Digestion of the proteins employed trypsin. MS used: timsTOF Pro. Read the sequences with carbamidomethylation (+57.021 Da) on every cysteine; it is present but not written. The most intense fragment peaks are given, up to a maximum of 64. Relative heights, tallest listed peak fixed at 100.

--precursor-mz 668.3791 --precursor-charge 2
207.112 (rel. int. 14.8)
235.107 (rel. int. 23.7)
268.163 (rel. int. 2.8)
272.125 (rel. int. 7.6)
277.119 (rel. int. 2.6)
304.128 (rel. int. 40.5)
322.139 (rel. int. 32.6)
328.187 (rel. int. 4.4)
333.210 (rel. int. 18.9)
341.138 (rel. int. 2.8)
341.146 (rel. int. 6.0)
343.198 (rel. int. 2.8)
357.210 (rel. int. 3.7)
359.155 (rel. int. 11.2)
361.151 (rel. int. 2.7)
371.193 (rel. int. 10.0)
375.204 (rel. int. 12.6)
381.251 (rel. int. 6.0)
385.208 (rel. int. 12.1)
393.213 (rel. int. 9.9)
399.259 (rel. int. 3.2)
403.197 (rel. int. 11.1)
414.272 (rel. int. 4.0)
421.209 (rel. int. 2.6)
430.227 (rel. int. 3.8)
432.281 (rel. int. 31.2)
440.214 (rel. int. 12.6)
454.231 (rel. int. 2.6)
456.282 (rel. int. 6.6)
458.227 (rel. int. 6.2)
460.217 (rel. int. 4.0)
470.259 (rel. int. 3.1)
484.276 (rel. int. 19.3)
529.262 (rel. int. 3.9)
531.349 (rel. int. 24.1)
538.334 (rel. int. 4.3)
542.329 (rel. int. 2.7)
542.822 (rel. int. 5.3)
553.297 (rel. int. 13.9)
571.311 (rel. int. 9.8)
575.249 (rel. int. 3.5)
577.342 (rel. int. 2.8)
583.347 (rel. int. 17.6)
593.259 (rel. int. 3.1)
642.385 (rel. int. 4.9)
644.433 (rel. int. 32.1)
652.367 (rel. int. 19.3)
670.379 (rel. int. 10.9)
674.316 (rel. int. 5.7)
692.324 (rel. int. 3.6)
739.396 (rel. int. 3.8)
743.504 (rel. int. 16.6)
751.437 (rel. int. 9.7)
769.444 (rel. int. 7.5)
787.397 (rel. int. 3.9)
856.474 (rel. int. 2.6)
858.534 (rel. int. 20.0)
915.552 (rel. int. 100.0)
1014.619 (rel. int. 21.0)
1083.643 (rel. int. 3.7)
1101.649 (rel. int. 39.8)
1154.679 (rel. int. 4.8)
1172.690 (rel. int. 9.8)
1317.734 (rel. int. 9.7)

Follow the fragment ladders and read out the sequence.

The precursor at m/z 668.3791, charge 2+, has a neutral mass of 1334.744 Da.

y series read C-terminus first; origin at water plus a proton (19.018):
y ion 333.210: +314.192 = maybe K + W; order not shown
y ion 432.281: +99.071 = V
y ion 531.349: +99.068 = V
y ion 644.433: +113.084 = L/I
y ion 743.504: +99.071 = V
y ion 858.534: +115.030 = D
y ion 915.552: +57.018 = G
y ion 1014.619: +99.067 = V
y ion 1101.649: +87.030 = S
y ion 1172.690: +71.041 = A
MH+ exceeds the last y ion by 163.06, corresponding to Y

Stepping through the b ions from the N-terminus, beginning from a proton (1.007):
b2 235.107: +234.100 = maybe A + Y, or F + S, or H + P; order not shown
b3 322.139: +87.032 = S
b4 421.209: +99.070 = V
b6 593.259: +172.050 = maybe D + G; order not shown
b7 692.324: +99.065 = V

What the steps support is YASVGDVLVV<314.192>; they leave the rest open. L = Leu or Ile.

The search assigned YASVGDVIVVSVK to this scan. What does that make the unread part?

314.192: SVK, 314.195 by calculation
Peptide mass: 1334.745 Da (calculated).

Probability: 99%
Identified fragments:
m/z 207.11: a2
m/z 235.11: b2
m/z 272.13: internal-VGD
m/z 304.13: b3-18
m/z 322.14: b3
m/z 328.19: internal-DVI
m/z 333.21: y3
m/z 359.16: internal-SVGD
m/z 371.19: internal-VGDV
m/z 385.21: internal-GDVI
m/z 393.21: a4
m/z 399.26: internal-IVVS
m/z 403.20: b4-18
m/z 414.27: y4-18
m/z 421.21: b4
m/z 432.28: y4
m/z 460.22: b5-18
m/z 531.35: y5
m/z 542.33: y11-18^2
m/z 542.82: y11-17^2
m/z 575.25: b6-18
m/z 593.26: b6
m/z 644.43: y6
m/z 674.32: b7-18
m/z 692.32: b7
m/z 743.50: y7
m/z 787.40: b8-18
m/z 858.53: y8
m/z 915.55: y9
m/z 1014.62: y10
m/z 1083.64: y11-18
m/z 1101.65: y11
m/z 1154.68: y12-18
m/z 1172.69: y12